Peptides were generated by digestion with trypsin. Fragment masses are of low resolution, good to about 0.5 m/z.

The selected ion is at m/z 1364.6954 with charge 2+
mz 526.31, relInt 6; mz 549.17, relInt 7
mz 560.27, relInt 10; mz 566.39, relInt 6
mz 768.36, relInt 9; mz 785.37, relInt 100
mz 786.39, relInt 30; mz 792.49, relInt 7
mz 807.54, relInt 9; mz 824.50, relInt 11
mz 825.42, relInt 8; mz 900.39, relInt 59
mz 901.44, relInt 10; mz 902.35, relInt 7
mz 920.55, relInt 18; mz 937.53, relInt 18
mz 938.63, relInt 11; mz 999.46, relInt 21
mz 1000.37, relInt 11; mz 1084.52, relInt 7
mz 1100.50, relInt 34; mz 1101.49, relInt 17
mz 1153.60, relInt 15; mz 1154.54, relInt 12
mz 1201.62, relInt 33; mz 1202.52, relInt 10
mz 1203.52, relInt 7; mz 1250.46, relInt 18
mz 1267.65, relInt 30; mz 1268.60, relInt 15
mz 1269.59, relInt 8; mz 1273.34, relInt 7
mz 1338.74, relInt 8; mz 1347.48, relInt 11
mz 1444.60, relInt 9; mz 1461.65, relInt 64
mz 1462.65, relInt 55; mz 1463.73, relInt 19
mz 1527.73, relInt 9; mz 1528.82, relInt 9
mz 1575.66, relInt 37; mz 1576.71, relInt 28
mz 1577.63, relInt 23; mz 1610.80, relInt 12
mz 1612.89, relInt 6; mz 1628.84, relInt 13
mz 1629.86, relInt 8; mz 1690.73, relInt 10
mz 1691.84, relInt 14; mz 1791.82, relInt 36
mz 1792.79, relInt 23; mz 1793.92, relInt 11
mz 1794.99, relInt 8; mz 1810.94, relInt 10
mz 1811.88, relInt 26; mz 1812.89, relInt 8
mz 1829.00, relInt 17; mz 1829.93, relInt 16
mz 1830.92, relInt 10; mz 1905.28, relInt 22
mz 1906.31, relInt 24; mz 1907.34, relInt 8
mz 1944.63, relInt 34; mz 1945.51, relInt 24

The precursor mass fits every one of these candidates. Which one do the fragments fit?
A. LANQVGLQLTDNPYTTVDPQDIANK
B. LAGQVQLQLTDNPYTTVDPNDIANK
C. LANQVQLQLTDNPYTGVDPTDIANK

Candidate A.

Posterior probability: 99%
Explained peaks:
m/z 560.27: y5
m/z 785.37: y7
m/z 900.39: y8
m/z 999.46: y9
m/z 1100.50: y10
m/z 1201.62: y11
m/z 1461.65: y13
m/z 1575.66: y14
m/z 1690.73: y15
m/z 1791.82: y16
m/z 526.31: b5
m/z 824.50: b8
m/z 937.53: b9
m/z 1153.60: b11
m/z 1267.65: b12
m/z 1527.73: b14
m/z 1628.84: b15
m/z 1829.00: b17
m/z 768.36: y7-NH3
m/z 1444.60: y13-NH3
m/z 566.39: b6-NH3
m/z 807.54: b8-NH3
m/z 920.55: b9-NH3
m/z 1610.80: b15-H2O
m/z 1810.94: b17-H2O
m/z 1811.88: b17-NH3
m/z 786.39: y7 isotope
m/z 901.44: y8 isotope
m/z 938.63: b9 isotope
m/z 1000.37: y9 isotope
m/z 1101.49: y10 isotope
m/z 1154.54: b11 isotope
m/z 1202.52: y11 isotope
m/z 1268.60: b12 isotope
m/z 1462.65: y13 isotope
m/z 1528.82: b14 isotope
m/z 1576.71: y14 isotope
m/z 1629.86: b15 isotope
m/z 1792.79: y16 isotope
m/z 1812.89: b17-NH3 isotope
m/z 1829.93: b17 isotope